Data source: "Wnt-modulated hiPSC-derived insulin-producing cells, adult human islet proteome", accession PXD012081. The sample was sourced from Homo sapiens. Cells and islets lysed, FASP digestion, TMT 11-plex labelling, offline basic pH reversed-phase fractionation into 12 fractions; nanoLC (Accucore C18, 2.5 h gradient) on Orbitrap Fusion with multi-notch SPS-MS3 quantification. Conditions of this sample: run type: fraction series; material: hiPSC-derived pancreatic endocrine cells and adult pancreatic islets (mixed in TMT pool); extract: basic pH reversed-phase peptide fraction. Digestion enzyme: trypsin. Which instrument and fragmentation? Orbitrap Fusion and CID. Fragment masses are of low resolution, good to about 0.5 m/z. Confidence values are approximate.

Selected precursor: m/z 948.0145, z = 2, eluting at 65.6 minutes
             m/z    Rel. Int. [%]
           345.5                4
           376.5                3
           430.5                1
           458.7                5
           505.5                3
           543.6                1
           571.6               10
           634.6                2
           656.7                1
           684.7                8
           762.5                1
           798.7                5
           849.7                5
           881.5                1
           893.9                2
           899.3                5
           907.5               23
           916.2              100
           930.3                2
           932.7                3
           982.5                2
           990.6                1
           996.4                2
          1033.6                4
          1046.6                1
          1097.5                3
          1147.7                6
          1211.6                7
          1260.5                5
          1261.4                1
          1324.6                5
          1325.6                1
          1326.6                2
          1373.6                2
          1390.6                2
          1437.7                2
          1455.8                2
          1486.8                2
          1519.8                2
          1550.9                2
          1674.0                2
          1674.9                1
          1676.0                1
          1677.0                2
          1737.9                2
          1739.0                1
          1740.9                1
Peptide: [TMT6plex]-DLLLNTM[Oxidation]SQEEK[TMT6plex] 99%
Modifications: a TMT 6/10/11-plex tag on the N-terminus, oxidation on M7 and a TMT 6/10/11-plex tag on K12
Elemental formula: C75[13C]8H141N17[15N]2O28S
Precursor error: +1.1 ppm
Backbone bonds with an ion: 9 of 11
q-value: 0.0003
Protein: DNA-dependent protein kinase catalytic subunit (PRKDC, P78527)
Protein positions: 3814-3825
Neutral mass: 1894.014 Da
What each peak is: 376.5 y1; 505.5 y2; 634.6 y3; 849.7 y5; 1097.5 y7; 1211.6 y8; 1550.9 y11; 345.5 b1; 458.7 b2; 571.6 b3; 684.7 b4; 798.7 b5; 1519.8 b11